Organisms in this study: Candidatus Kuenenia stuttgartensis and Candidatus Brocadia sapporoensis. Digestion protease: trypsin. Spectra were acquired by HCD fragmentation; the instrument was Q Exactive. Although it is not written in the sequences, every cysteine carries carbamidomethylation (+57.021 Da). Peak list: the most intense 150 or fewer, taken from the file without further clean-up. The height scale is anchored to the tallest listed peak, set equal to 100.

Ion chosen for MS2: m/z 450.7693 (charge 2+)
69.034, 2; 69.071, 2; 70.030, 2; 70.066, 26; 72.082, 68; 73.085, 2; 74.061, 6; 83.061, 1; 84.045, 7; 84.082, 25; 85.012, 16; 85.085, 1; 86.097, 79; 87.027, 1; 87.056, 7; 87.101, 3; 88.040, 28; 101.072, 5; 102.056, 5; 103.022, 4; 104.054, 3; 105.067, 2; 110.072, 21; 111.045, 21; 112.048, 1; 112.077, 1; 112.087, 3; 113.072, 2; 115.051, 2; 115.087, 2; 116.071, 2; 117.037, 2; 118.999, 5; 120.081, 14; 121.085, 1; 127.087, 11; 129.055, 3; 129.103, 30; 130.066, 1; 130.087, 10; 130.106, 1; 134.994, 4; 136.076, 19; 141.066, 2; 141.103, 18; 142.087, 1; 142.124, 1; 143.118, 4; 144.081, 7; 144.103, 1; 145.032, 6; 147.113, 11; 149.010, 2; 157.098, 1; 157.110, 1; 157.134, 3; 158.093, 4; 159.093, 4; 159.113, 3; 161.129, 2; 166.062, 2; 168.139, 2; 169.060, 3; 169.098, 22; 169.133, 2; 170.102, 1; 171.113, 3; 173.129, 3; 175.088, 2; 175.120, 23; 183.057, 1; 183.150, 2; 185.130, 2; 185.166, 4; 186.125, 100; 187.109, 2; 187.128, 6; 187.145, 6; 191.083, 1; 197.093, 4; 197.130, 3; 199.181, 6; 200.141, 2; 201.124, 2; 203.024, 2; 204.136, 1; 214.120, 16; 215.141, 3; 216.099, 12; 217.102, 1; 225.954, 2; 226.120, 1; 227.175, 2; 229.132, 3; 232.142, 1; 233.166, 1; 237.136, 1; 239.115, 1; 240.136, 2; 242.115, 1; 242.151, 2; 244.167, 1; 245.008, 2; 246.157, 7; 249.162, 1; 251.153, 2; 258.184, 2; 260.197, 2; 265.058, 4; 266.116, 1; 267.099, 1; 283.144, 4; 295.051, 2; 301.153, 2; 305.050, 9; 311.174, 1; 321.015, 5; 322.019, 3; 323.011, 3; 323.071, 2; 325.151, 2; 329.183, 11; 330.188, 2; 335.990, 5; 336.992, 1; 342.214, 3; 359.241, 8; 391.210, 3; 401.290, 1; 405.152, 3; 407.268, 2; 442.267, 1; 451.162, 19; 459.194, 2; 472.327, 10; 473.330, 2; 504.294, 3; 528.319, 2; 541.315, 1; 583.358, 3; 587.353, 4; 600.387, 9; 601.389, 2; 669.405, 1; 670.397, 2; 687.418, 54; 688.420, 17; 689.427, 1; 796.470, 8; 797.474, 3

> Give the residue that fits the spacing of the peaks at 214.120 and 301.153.
Gap of 87.033 observed, consistent with residue mass 87.032 for serine (S).

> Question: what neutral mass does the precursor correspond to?
Take the m/z, subtract 1.00728, multiply what remains by 2, and you get 899.524 Da.

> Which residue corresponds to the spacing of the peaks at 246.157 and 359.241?
The spacing of 113.084 matches leucine or isoleucine (L/I), whose residue mass is 113.084.

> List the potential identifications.
  NVSQLIAR (firm)

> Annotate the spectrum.
186.13 a2, 86.10 Imm-L/I, 72.08 Imm-V, 687.42 y6, 175.12 y1, 169.10 VS-H2O internal, 688.42 y6 M+1, 214.12 b2, 216.10 SQ internal, 329.18 SQL internal, 472.33 y4, 600.39 y5, 359.24 y3, 246.16 y2, 87.06 a1, 84.05 Imm-Q-NH3, 199.18 LI-CO internal, 187.13 a2 M+1, 101.07 Imm-Q, 158.09 y1-NH3, 197.09 b2-NH3, 283.14 b3-H2O, 229.13 y2-NH3, 583.36 y5-NH3, 87.10 Imm-L/I M+1, 112.09 Imm-R-NH3, 342.21 y3-NH3, 157.13 IA-CO internal, 159.11 VS-CO internal, 227.18 LI internal, 670.40 y6-NH3, 185.13 IA internal, 73.09 Imm-V M+1, 601.39 y5 M+1, 473.33 y4 M+1, 330.19 SQL internal M+1, 187.11 VS internal, 242.15 QL internal, 301.15 b3, 669.41 y6-H2O, 311.17 SQL-H2O internal, 689.43 y6 M+2, 170.10 VS-H2O internal M+1, 442.27 SQLI internal, 217.10 SQ internal M+1, 157.11 y1-H2O

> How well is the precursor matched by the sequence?
The error is +5.7 ppm relative to the theoretical m/z of 450.7667.